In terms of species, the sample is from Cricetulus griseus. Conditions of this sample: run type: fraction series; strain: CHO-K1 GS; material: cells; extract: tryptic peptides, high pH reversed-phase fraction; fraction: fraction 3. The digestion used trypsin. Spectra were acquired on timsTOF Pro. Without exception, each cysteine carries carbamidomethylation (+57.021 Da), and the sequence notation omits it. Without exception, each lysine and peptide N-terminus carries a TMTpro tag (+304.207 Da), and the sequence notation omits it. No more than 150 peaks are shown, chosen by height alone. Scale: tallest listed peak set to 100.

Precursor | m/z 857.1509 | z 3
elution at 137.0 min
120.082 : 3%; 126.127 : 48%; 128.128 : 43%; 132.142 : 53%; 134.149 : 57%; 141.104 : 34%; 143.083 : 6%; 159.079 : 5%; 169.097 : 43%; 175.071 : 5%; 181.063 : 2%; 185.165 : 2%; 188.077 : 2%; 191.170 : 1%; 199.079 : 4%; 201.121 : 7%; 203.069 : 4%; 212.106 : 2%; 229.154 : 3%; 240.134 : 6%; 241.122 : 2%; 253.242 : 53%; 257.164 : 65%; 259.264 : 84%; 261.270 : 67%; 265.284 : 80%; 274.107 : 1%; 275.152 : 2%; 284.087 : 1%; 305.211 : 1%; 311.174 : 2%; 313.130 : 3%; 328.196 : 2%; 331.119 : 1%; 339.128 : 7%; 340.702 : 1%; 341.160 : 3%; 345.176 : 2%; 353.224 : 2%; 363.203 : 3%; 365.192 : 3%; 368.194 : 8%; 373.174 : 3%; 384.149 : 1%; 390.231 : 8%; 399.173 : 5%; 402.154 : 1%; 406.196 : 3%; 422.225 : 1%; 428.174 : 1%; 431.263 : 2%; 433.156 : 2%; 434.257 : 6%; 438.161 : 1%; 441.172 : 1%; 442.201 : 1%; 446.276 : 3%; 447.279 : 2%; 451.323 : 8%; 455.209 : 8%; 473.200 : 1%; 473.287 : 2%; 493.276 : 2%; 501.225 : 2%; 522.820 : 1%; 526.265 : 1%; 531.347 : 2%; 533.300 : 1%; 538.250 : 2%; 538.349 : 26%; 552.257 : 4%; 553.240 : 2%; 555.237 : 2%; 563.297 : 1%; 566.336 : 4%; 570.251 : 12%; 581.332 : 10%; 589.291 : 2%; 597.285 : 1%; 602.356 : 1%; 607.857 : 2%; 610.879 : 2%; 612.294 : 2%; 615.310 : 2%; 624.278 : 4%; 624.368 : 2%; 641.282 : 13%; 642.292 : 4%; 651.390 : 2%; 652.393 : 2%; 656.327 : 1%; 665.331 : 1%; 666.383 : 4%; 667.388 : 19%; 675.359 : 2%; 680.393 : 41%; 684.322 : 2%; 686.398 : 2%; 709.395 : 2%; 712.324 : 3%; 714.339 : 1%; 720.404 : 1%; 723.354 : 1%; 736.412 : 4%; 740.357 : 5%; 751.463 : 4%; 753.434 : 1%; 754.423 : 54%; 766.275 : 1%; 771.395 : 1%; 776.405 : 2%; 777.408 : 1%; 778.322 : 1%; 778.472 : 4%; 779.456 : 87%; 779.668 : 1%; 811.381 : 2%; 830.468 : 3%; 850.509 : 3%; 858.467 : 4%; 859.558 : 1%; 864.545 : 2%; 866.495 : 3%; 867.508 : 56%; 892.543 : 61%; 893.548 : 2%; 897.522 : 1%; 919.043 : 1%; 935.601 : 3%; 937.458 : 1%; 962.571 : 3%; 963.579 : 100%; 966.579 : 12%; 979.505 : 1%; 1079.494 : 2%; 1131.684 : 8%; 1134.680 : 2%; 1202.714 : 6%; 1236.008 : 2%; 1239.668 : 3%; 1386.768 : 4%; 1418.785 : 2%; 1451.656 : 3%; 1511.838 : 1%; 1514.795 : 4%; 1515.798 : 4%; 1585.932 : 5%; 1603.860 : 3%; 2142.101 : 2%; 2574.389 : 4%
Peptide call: EFVVIAPAAQSDAVLSESK (confidence 99%)
Theoretical neutral mass: 2568.4296 Da
Precursor error: +0.5 ppm
Explained intensity: 55%
Bond coverage: 15 of 18
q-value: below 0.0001
Assignments: 963.579 (b6), 779.456 (b4), 892.543 (b5), 134.149 (tag reporter), 867.508 (y5), 754.423 (y4), 132.142 (tag reporter), 126.127 (tag reporter), 128.128 (tag reporter), 169.097 (int(AP)), 680.393 (b3), 538.349 (y2), 667.388 (y3), 966.579 (y6), 570.251 (int(PAAQSD)), 581.332 (b2), 451.323 (y1), 1131.684 (b8), 368.194 (int(PAAQ)), 201.121 (int(LS)), 1202.714 (b9), 434.257 (b1), 240.134 (int(APA)), 751.463 (a4), 1514.795 (b12-H2O), 736.412 (y4-H2O), 1515.798 (b12-H2O 13C), 1603.860 (b13), 1239.668 (y9), 120.082 (imm F), 893.548 (b5 13C), 864.545 (a5), 675.359 (y10-H2O++), 305.211 (cleaved tag)